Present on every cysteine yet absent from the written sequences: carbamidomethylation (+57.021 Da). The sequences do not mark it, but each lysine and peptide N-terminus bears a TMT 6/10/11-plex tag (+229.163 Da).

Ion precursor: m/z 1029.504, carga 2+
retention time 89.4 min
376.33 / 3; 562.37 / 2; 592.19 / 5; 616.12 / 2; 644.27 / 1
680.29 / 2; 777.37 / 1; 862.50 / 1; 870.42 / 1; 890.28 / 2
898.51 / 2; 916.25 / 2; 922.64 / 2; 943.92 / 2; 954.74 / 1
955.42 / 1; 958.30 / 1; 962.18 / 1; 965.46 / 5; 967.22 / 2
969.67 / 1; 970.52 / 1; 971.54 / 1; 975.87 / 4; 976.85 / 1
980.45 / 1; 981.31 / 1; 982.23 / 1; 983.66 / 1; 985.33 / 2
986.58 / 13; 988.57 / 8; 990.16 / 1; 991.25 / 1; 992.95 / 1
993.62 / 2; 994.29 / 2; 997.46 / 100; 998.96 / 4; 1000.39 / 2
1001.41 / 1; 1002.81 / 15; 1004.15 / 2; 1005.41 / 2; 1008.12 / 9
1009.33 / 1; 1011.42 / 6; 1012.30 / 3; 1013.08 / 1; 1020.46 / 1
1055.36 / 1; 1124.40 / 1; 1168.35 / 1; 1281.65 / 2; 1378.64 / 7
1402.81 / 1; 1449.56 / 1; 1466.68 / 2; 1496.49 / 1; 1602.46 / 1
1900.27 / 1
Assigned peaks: 376.33 y1 +K, 1281.65 y9, 592.19 b3 +GW(kyn)D, 986.58 b7-17
Leading candidate: GW(kyn)DQGLLGM(ox)CEGEK
Probability: 40%
Other candidates: none of these, 60%
Neutral mass: 2056.993 Da

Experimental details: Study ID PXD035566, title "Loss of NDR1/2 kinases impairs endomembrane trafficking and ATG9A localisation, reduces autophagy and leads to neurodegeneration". The sample was obtained from Mus musculus. Cleaved with trypsin. Peptides were fragmented with CID and the spectra were recorded on Orbitrap Eclipse. Low-resolution MS/MS; allow 0.5 m/z on fragment masses.